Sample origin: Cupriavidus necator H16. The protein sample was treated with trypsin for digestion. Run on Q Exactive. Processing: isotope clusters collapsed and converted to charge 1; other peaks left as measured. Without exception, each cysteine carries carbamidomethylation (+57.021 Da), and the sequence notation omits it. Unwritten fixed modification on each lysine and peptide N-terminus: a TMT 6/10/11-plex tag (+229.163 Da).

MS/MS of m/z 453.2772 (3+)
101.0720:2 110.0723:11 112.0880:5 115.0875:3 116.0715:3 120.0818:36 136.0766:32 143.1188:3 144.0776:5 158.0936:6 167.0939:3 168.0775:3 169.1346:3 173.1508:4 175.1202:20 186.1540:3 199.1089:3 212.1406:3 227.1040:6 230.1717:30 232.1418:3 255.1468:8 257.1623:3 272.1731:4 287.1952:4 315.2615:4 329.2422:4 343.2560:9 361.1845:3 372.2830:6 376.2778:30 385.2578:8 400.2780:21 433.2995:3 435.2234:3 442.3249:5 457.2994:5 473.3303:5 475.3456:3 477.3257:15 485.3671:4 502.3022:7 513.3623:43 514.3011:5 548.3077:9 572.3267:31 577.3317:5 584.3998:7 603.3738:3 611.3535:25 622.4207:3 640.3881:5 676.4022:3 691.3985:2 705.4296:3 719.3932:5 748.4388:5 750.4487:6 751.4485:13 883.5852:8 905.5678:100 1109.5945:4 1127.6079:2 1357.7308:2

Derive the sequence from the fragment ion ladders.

Precursor: m/z 453.2772; charge: 3+; neutral mass: 1356.810 Da.

Here is the y series, read from the C-terminus and starting from water plus a proton (19.018):
y1 175.1202: +156.1024 = R
y2 272.1731: +97.0529 = P
y3 385.2578: +113.0847 = L/I
y4 514.3011: +129.0433 = E
y5 611.3535: +97.0524 = P
Remainder from the last y ion to MH+: 746.46 = tentatively C(+57.02) + K(+229.16), after taking off the terminal +229.16, order unknown

b-ion series, N-terminus onward, starting at 1.007 (a proton):
b1 287.1952: +286.1879 = G with the terminal +229.16
b2 400.2780: +113.0828 = L/I
b3 513.3623: +113.0843 = L/I

Joining the ladders at b 513.3623 and y 611.3535: 234.11 = tentatively A + Y, or F + S, or H + P, order unknown

From these steps alone: GLL<gap 234.11>PELPR. L is written for L/I.

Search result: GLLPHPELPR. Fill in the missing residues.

PH weighs 234.112, for the gap of 234.11.
The peptide's calculated mass is 1356.808 Da.

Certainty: 0.99
Fragment ions:
mz,ion
110.0723,imm. H
112.0880,imm. R-NH3
158.0936,y1-NH3
175.1202,y1
230.1717,tag ion
255.1468,y2-NH3
272.1731,y2
287.1952,b1
372.2830,a2
385.2578,y3
400.2780,b2
485.3671,a3
513.3623,b3
514.3011,y4
611.3535,y5